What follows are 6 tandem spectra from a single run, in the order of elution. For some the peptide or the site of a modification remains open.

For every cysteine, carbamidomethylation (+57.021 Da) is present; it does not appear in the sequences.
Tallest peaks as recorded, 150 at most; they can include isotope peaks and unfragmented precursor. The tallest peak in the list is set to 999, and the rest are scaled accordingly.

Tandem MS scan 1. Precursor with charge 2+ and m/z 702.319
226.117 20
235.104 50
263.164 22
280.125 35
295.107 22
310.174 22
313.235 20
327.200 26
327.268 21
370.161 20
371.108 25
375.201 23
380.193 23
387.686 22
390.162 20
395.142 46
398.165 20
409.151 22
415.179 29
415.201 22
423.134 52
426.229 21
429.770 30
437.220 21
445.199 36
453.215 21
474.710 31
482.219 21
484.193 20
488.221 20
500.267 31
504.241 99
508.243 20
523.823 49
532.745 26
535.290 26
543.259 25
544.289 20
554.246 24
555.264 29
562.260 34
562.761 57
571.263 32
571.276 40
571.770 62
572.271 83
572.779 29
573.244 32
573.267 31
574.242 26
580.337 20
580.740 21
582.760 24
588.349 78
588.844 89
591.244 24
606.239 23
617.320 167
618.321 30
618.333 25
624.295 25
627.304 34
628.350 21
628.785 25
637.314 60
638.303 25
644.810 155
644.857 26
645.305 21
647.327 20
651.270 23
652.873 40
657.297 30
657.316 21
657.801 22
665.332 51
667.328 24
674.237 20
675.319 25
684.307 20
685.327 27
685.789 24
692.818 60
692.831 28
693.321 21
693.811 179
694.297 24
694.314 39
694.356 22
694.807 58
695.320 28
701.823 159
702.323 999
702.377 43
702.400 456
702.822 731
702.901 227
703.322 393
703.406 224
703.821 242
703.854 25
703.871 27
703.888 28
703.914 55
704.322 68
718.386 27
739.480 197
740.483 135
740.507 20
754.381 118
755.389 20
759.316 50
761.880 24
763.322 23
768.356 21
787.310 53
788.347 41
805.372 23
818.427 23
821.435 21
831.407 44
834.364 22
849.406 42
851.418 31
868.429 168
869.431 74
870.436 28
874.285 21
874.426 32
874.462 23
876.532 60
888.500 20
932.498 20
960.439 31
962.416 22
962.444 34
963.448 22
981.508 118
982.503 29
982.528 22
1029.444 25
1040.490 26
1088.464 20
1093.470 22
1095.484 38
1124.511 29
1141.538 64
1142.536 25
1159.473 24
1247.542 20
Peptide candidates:
- DFCLNHLEEAR: 0.99
Chemical formula: C59H90N18O20S; Intensity explained: 47%
Peak annotations: 375.20 y3, 504.24 y4, 617.32 y5, 754.38 y6, 868.43 y7, 981.51 y8, 1141.54 y9, 571.28 y9^2, 644.81 y10^2, 423.13 b3, 787.31 b6, 1029.44 b8, 1124.51 y9-NH3, 562.26 y9-H2O^2, 562.76 y9-NH3^2, 235.10 a2, 395.14 a3, 693.81 parent-NH3^2, 702.32 parent^2, 380.19 int(HLE), 618.32 y5 iso1, 645.31 y10^2 iso1, 694.31 parent-NH3^2 iso1, 702.82 parent^2 iso1, 703.32 parent^2 iso2, 703.82 parent^2 iso3, 755.39 y6 iso1, 869.43 y7 iso1, 870.44 y7 iso2, 982.50 y8 iso1, 1142.54 y9 iso1

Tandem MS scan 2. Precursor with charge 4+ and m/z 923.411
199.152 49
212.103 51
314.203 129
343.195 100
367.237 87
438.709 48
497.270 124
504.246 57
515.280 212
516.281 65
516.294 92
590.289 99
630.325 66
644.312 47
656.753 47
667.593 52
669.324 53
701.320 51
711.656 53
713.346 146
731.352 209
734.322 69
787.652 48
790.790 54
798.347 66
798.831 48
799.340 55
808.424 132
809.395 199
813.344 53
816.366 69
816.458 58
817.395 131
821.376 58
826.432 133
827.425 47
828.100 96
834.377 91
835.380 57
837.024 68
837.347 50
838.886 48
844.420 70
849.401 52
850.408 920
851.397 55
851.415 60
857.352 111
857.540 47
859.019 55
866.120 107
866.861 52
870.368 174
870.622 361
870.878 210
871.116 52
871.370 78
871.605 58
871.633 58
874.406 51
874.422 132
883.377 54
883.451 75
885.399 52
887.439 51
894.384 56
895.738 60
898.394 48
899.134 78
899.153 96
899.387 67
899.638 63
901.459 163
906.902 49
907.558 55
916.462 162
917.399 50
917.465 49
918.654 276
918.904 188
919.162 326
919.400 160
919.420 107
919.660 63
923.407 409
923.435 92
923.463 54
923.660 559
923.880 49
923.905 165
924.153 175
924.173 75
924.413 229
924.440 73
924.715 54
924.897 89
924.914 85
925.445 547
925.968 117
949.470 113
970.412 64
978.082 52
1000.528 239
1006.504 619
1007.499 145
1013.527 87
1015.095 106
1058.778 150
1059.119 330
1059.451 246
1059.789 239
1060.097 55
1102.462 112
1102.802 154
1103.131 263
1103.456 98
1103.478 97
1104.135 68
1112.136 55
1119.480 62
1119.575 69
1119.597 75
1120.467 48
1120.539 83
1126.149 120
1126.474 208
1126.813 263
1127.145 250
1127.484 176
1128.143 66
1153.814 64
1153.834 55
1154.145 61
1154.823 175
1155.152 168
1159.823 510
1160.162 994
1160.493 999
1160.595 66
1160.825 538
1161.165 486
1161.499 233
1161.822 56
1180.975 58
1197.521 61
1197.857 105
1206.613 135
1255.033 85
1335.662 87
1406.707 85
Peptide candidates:
- VLTAMNQTWHPEHFFCSHCGEVFGAEGFHEK as its M+1 isotope: 0.45
Peak annotations: 817.40 y7, 874.41 y8, 1120.54 y10, 978.08 y24^3, 1058.78 y26^3, 1102.46 y27^3, 1126.15 y28^3, 1159.82 y29^3, 1197.52 y30^3, 898.39 y30^4, 314.20 b3, 516.29 b5, 630.33 b6, 857.35 b21^3, 837.35 y15-NH3^2, 367.24 b4-H2O, 918.65 parent-H2O^4, 918.90 parent-NH3^4, 919.16 parent-NH3^4 iso1, 919.42 parent-NH3^4 iso2, 1059.12 y26^3 iso1, 1059.45 y26^3 iso2, 1059.79 y26^3 iso3, 1102.80 y27^3 iso1, 1103.13 y27^3 iso2, 1103.46 y27^3 iso3, 1160.16 y29^3 iso1, 1160.49 y29^3 iso2, 1160.83 y29^3 iso3, 1197.86 y30^3 iso1

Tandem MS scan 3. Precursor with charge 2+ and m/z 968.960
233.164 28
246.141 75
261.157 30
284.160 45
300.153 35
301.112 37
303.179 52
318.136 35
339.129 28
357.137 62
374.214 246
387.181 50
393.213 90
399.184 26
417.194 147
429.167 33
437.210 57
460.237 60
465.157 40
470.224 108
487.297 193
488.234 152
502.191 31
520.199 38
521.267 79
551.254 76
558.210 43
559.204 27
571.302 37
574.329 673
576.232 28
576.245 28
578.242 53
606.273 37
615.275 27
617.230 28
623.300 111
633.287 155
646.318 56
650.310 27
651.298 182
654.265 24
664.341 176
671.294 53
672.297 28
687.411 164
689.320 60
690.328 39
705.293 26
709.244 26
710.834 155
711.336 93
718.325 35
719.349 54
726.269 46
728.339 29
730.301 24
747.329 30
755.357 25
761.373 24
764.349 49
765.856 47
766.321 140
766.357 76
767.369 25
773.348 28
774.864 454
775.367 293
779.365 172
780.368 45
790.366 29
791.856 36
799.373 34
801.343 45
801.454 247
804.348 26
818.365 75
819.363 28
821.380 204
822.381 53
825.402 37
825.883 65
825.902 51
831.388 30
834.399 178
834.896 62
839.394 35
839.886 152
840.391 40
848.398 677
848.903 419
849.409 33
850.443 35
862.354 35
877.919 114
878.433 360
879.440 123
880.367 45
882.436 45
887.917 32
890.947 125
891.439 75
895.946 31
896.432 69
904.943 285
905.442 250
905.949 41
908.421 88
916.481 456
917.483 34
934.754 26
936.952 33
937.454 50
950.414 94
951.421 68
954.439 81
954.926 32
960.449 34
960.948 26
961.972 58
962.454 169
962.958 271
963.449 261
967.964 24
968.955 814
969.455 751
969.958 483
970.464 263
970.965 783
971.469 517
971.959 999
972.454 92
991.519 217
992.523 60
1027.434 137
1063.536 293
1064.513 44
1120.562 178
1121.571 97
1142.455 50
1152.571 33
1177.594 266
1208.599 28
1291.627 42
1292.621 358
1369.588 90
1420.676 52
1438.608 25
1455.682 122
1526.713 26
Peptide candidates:
- VAEM[+15.9949]SRAQARAEEDAQR as its M+3 isotope: 0.45
Peak annotations: 303.18 y2, 374.21 y3, 747.33 y6, 818.37 y7, 300.15 b3, 761.37 b7, 960.45 b9, 730.30 y6-NH3, 801.34 y7-NH3, 470.22 b5-CH4SO, 650.31 b12-NH3^2, 819.36 y7 iso1

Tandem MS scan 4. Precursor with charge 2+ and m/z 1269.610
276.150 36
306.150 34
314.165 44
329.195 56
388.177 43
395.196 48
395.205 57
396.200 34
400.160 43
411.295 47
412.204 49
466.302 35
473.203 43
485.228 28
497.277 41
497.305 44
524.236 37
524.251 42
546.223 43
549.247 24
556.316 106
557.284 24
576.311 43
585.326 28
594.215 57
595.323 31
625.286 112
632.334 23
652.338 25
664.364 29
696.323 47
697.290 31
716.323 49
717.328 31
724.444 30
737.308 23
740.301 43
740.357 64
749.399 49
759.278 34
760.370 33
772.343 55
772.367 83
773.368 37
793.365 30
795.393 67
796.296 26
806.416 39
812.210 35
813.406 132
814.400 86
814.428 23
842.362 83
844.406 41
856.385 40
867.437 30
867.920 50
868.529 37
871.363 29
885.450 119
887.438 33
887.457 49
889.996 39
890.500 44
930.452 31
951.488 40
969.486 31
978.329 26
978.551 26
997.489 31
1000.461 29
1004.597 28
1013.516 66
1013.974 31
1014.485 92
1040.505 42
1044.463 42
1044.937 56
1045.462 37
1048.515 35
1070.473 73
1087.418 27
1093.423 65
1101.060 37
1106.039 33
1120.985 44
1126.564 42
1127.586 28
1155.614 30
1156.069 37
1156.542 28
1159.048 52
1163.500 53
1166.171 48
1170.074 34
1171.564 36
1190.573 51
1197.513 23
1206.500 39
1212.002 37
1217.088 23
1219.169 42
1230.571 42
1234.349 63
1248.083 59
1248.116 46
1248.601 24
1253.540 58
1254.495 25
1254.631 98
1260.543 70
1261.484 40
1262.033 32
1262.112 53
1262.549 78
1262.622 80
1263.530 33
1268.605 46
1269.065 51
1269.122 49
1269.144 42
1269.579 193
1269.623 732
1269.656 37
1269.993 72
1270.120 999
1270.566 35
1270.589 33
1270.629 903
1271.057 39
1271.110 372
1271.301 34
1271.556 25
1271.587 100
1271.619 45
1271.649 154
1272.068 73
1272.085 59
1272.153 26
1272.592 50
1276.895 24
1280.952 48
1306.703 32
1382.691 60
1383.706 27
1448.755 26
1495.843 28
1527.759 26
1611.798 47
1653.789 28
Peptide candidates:
- LSQNIQEDDLQQLQLFTEYGR: 0.99
Chemical formula: C110H172N30O39; Intensity explained: 11%
Peak annotations: 395.21 y3, 524.25 y4, 625.29 y5, 772.37 y6, 885.45 y7, 1013.52 y8, 1254.63 y10, 1382.69 y11, 1048.52 y17^2, 556.32 b5, 813.41 b7, 1653.79 b14, 867.44 y7-H2O, 795.39 b7-H2O, 773.37 y6 iso1, 1383.71 y11 iso1

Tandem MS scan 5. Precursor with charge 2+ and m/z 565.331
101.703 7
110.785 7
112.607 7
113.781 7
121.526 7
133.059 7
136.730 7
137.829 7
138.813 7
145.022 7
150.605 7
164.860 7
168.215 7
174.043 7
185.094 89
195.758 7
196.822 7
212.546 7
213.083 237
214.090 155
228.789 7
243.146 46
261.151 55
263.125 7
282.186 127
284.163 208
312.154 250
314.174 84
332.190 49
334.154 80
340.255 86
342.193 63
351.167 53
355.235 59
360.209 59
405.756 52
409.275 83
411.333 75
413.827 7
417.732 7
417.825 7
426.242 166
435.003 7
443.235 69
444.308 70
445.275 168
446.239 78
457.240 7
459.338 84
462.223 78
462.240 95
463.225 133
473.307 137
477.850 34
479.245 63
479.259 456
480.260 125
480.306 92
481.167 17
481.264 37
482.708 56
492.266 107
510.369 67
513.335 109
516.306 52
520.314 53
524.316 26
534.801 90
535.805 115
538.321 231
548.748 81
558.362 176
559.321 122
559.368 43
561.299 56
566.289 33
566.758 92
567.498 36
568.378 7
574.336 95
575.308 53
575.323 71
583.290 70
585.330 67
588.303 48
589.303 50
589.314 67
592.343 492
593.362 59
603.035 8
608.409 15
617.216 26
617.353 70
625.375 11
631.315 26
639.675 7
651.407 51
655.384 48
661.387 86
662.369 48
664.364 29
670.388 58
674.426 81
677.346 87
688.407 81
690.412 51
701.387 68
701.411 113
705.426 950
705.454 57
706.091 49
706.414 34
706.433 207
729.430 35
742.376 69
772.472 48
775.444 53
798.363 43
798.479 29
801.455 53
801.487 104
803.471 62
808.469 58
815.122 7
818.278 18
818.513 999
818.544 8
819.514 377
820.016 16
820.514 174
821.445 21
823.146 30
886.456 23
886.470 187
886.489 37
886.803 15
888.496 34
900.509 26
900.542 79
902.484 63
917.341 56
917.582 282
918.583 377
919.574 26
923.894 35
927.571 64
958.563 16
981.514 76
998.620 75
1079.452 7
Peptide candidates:
- [+26.0157]-DAVLLLFANK: 0.80
Peak annotations: 261.15 y2, 332.19 y3, 479.26 y4, 592.34 y5, 705.43 y6, 818.51 y7, 917.58 y8, 213.08 b2, 312.15 b3, 538.32 b5, 651.41 b6, 798.48 b7, 243.15 y2-H2O, 462.24 y4-NH3, 575.32 y5-NH3, 688.41 y6-NH3, 801.49 y7-NH3, 900.54 y8-NH3, 520.31 b5-H2O, 185.09 a2, 284.16 a3, 446.24 int(LFAN), 480.26 y4 iso1, 481.26 y4 iso2, 819.51 y7 iso1, 820.51 y7 iso2

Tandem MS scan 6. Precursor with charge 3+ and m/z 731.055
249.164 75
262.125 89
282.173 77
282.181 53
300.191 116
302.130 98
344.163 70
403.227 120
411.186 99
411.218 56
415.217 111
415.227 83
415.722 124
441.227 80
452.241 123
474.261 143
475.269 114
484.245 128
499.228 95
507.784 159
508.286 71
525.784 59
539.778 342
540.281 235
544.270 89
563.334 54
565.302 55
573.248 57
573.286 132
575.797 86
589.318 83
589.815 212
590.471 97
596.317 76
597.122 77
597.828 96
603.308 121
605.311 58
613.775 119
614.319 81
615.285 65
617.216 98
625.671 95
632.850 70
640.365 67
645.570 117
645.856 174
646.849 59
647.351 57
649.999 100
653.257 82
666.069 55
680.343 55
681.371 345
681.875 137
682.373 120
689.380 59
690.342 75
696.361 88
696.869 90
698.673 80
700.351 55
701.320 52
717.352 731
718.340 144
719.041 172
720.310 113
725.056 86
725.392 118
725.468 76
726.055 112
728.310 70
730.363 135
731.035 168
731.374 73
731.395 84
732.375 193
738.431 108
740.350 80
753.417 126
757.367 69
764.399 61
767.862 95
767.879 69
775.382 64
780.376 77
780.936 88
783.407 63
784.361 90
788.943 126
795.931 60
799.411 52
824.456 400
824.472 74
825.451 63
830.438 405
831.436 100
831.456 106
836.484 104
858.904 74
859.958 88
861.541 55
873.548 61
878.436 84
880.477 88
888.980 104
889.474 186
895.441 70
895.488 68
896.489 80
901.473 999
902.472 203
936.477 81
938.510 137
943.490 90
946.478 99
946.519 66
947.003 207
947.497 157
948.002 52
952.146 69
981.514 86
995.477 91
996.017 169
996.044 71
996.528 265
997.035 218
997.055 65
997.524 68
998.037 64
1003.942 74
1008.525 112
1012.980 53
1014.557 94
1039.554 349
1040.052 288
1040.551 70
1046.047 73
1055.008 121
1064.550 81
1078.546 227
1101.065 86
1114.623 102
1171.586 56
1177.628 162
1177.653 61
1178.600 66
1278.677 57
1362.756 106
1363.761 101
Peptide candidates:
- LSVDEAALHAAVIAINEAIDR: 0.99
Chemical formula: C95H159N27O32; Intensity explained: 46%
Peak annotations: 403.23 y3, 474.26 y4, 603.31 y5, 717.35 y6, 830.44 y7, 415.72 y7^2, 901.47 y8, 1014.56 y9, 507.78 y9^2, 696.87 y13^2, 753.42 y14^2, 788.94 y15^2, 824.46 y16^2, 888.98 y17^2, 946.48 y18^2, 996.04 y19^2, 1039.55 y20^2, 300.19 b3, 415.22 b4, 544.27 b5, 799.41 b8, 936.48 b9, 1078.55 b11, 539.78 b11^2, 1177.63 b12, 589.32 b12^2, 645.86 b13^2, 681.37 b14^2, 996.53 y9-H2O, 880.48 y17-NH3^2, 282.18 b3-H2O, 725.06 parent-H2O^3, 508.29 y9^2 iso1, 540.28 b11^2 iso1, 681.88 b14^2 iso1, 682.37 b14^2 iso2, 725.39 parent-H2O^3 iso1, 831.44 y7 iso1, 889.47 y17^2 iso1, 902.47 y8 iso1, 997.52 y9-H2O iso1, 1040.05 y20^2 iso1, 1040.55 y20^2 iso2

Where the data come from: Sample from Homo sapiens. Sample details: material: esophagogastric junction tissue. Proteins were subjected to digestion with trypsin. For these measurements the instrument was autoflex.